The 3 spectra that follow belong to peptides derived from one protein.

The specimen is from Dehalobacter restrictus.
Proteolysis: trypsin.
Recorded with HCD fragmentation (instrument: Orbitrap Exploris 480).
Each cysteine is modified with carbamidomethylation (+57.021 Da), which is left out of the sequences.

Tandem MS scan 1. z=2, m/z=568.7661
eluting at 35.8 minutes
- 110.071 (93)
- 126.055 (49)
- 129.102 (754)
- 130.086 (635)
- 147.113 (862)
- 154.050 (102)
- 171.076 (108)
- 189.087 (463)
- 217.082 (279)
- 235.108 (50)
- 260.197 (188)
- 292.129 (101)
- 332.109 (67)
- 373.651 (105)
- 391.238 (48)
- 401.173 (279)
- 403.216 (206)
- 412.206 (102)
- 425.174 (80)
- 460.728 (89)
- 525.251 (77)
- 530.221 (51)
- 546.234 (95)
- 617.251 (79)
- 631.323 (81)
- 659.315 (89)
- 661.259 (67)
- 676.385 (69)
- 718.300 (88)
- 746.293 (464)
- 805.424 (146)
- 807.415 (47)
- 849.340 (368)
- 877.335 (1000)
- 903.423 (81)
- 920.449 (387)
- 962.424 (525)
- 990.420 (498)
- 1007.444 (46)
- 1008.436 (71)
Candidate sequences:
1) SEDEREMIK (prob. 99%)
Fragment ions:
- 110.071 (93) = ?
- 126.055 (49) = ?
- 129.102 (754) = y1-18
- 130.086 (635) = y1-17
- 147.113 (862) = y1
- 154.050 (102) = ?
- 171.076 (108) = ?
- 189.087 (463) = a2
- 217.082 (279) = b2
- 235.108 (50) = ?
- 260.197 (188) = y2
- 292.129 (101) = ?
- 332.109 (67) = b3
- 373.651 (105) = b6^2
- 391.238 (48) = y3
- 401.173 (279) = ?
- 403.216 (206) = y6^2
- 412.206 (102) = ?
- 425.174 (80) = ?
- 460.728 (89) = y7^2
- 525.251 (77) = y8^2
- 530.221 (51) = EDER internal
- 546.234 (95) = EREM internal
- 617.251 (79) = b5
- 631.323 (81) = ?
- 659.315 (89) = ?
- 661.259 (67) = ?
- 676.385 (69) = y5
- 718.300 (88) = a6
- 746.293 (464) = b6
- 805.424 (146) = y6
- 807.415 (47) = ?
- 849.340 (368) = a7
- 877.335 (1000) = b7
- 903.423 (81) = y7-17
- 920.449 (387) = y7
- 962.424 (525) = a8
- 990.420 (498) = b8
- 1007.444 (46) = ?
- 1008.436 (71) = ?

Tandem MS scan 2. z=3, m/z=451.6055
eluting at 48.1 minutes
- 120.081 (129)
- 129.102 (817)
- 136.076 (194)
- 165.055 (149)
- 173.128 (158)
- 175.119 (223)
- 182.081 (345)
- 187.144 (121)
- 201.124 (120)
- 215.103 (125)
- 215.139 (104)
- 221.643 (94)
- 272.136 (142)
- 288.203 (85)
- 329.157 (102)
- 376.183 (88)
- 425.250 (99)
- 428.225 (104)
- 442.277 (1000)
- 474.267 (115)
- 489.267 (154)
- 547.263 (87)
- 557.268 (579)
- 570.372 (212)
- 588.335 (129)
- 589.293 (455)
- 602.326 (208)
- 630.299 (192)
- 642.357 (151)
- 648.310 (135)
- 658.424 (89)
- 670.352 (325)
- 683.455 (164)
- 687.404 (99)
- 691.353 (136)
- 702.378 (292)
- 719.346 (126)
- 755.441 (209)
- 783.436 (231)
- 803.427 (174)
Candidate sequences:
1) RGDVEILKPGLR (prob. 99%)
Fragment ions:
- 120.081 (129) = ?
- 129.102 (817) = ?
- 136.076 (194) = ?
- 165.055 (149) = ?
- 173.128 (158) = ?
- 175.119 (223) = y1
- 182.081 (345) = ?
- 187.144 (121) = ?
- 201.124 (120) = ?
- 215.103 (125) = ?
- 215.139 (104) = ?
- 221.643 (94) = y4^2
- 272.136 (142) = ?
- 288.203 (85) = y2
- 329.157 (102) = b3
- 376.183 (88) = ?
- 425.250 (99) = y4-17
- 428.225 (104) = b4
- 442.277 (1000) = y4
- 474.267 (115) = ?
- 489.267 (154) = ?
- 547.263 (87) = ?
- 557.268 (579) = b5
- 570.372 (212) = y5
- 588.335 (129) = ?
- 589.293 (455) = ?
- 602.326 (208) = ?
- 630.299 (192) = ?
- 642.357 (151) = a6
- 648.310 (135) = ?
- 658.424 (89) = ?
- 670.352 (325) = b6
- 683.455 (164) = y6
- 687.404 (99) = ?
- 691.353 (136) = ?
- 702.378 (292) = ?
- 719.346 (126) = ?
- 755.441 (209) = a7
- 783.436 (231) = b7
- 803.427 (174) = ?

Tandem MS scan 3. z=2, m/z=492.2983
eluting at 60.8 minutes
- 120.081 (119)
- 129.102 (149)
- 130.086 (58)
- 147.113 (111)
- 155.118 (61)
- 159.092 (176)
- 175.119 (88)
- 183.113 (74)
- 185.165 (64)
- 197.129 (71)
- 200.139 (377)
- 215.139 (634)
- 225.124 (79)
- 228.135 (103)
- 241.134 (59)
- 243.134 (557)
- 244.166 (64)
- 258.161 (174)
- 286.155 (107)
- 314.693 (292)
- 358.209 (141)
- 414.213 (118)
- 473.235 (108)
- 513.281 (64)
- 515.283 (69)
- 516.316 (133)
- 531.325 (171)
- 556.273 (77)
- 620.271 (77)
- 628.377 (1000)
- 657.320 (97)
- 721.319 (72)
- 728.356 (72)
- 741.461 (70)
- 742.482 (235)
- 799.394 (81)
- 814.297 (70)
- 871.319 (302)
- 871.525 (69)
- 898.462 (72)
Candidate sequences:
1) ELIPGVSLR (prob. 98%)
Fragment ions:
- 120.081 (119) = ?
- 129.102 (149) = ?
- 130.086 (58) = ?
- 147.113 (111) = ?
- 155.118 (61) = ?
- 159.092 (176) = ?
- 175.119 (88) = y1
- 183.113 (74) = ?
- 185.165 (64) = ?
- 197.129 (71) = ?
- 200.139 (377) = ?
- 215.139 (634) = a2
- 225.124 (79) = b2-18
- 228.135 (103) = ?
- 241.134 (59) = ?
- 243.134 (557) = b2
- 244.166 (64) = ?
- 258.161 (174) = ?
- 286.155 (107) = ?
- 314.693 (292) = y6^2
- 358.209 (141) = y3-17
- 414.213 (118) = ?
- 473.235 (108) = ?
- 513.281 (64) = ?
- 515.283 (69) = ?
- 516.316 (133) = ?
- 531.325 (171) = y5
- 556.273 (77) = ?
- 620.271 (77) = ?
- 628.377 (1000) = y6
- 657.320 (97) = ?
- 721.319 (72) = ?
- 728.356 (72) = ?
- 741.461 (70) = y7
- 742.482 (235) = ?
- 799.394 (81) = ?
- 814.297 (70) = ?
- 871.319 (302) = ?
- 871.525 (69) = ?
- 898.462 (72) = ?

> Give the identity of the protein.
Cobyric acid synthase (cobQ, A0A857DH41).

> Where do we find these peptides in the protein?
SEDEREMIK (183-191), RGDVEILKPGLR (199-210), ELIPGVSLR (270-278).

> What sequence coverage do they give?
A total of 30 of 503 residues (6%).